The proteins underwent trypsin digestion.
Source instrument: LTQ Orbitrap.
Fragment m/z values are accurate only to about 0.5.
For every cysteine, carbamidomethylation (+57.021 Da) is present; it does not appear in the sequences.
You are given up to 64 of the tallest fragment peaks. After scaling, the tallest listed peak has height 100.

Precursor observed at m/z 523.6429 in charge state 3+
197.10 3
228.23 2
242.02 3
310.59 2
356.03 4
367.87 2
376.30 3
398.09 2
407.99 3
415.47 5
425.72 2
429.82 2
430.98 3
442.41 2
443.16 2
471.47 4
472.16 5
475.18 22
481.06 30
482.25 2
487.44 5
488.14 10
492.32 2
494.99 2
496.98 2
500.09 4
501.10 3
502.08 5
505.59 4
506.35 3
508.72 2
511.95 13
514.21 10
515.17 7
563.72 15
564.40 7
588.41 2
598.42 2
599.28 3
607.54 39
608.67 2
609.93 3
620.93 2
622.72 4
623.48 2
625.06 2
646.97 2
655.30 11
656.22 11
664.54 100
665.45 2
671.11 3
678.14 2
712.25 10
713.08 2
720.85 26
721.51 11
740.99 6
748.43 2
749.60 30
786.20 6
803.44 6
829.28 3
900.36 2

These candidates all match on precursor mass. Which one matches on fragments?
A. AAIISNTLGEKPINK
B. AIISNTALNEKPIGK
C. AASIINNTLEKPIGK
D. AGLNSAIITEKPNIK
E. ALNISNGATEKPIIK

Selected: D, AGLNSAIITEKPNIK. Compare the matched b and y ions: 8 for A, 3 for B, 5 for C, 16 for D and 5 for E.

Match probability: 0.99
What each peak is: 563.72 (y10(2+)), 607.54 (y11(2+)), 664.54 (y12(2+)), 720.85 (y13(2+)), 481.06 (y13(3+)), 749.60 (y14(2+)), 443.16 (b5), 514.21 (b6), 655.30 (b13(2+) or y12-H2O(2+)), 712.25 (b14(2+) or y13-H2O(2+))